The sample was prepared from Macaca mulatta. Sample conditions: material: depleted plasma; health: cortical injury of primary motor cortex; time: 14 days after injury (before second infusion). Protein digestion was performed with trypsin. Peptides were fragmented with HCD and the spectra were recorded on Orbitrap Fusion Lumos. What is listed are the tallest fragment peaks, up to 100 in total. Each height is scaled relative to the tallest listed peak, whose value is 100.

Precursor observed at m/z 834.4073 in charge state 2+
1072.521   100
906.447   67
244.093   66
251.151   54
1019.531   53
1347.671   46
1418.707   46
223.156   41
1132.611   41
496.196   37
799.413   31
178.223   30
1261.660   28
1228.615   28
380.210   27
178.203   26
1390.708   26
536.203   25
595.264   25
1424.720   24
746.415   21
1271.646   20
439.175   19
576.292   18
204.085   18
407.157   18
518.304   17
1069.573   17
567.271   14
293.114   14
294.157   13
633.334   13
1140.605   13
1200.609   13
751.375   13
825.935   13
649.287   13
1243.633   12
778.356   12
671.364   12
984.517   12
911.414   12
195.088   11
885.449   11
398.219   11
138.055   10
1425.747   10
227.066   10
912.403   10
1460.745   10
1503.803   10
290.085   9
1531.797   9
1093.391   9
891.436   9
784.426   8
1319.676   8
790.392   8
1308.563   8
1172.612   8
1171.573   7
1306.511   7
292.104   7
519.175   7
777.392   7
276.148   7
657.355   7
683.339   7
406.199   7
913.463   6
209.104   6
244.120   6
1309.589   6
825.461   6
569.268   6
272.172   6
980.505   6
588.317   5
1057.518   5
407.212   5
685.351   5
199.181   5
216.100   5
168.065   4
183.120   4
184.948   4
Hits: {"DQYELLC[Carbamidomethyl]LDNTRK": "99%"}
Mods: carbamidomethylation on C7
Chemical formula: C70H114N20O25S
Calculated mass: 1666.7985 Da
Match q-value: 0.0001
Peak annotations: 216.100 [a2]; 227.066 [b2-NH3]; 244.093 [b2]; 406.199 [internal YEL]; 407.157 [b3]; 518.304 [y4]; 519.175 [b4-NH3]; 536.203 [b4]; 633.334 [y5]; 649.287 [b5]; 746.415 [y6]; 906.447 [y7]; 1019.531 [y8]; 1132.611 [y9]; 1261.660 [y10]; 1424.720 [y11]